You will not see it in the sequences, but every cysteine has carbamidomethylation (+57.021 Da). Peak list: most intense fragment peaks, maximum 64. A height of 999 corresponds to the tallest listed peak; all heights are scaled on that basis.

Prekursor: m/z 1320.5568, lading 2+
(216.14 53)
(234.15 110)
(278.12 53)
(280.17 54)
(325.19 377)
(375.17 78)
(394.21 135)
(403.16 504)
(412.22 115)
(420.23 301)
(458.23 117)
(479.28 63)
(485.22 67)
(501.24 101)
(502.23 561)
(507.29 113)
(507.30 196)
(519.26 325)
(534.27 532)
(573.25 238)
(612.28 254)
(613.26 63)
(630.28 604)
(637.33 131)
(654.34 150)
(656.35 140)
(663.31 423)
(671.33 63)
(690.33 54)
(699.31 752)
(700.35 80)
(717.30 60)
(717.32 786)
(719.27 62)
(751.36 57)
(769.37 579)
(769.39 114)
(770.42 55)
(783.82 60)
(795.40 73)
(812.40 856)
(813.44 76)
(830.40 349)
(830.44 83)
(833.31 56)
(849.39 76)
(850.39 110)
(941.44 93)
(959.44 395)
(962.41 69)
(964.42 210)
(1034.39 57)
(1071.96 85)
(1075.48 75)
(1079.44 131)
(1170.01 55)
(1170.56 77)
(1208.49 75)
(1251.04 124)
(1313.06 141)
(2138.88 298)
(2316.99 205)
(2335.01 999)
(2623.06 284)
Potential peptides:
* [+27.9949]-NYPVQSIEDPFDQDDWENWSK 0.90
Modified residues: formylation on the N-terminus | Explained intensity: 69% | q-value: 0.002 | Precursor neutral mass: 2639.099 Da | Order not fixed by the main ion series: N1-Y2, P10-Q13, S20-K21
Matched peaks:
| m/z | ion |
|---|---|
| 216.14 | y2-H2O |
| 234.15 | y2 |
| 325.19 | PVQ internal |
| 375.17 | a3 |
| 403.16 | b3 |
| 412.22 | PVQS internal |
| 420.23 | y3 |
| 502.23 | b4 |
| 534.27 | y4 |
| 612.28 | b5-H2O |
| 613.26 | b5-NH3 |
| 630.28 | b5 |
| 654.34 | PVQSIE internal |
| 663.31 | y5 |
| 699.31 | b6-H2O |
| 717.32 | b6 |
| 783.82 | y12++ |
| 812.40 | b7-H2O |
| 830.40 | b7 |
| 849.39 | y6 |
| 941.44 | b8-H2O |
| 959.44 | b8 |
| 962.41 | y15++ |
| 964.42 | y7 |
| 1079.44 | y8 |
| 2138.88 | y17 |
| 2316.99 | y19-H2O |
| 2335.01 | y19 |

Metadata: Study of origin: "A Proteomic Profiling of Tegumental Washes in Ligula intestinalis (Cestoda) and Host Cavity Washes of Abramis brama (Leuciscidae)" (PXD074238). Sample details: extract: PBS wash with protease inhibitors. enzyme=trypsin. The instrument was timsTOF Pro.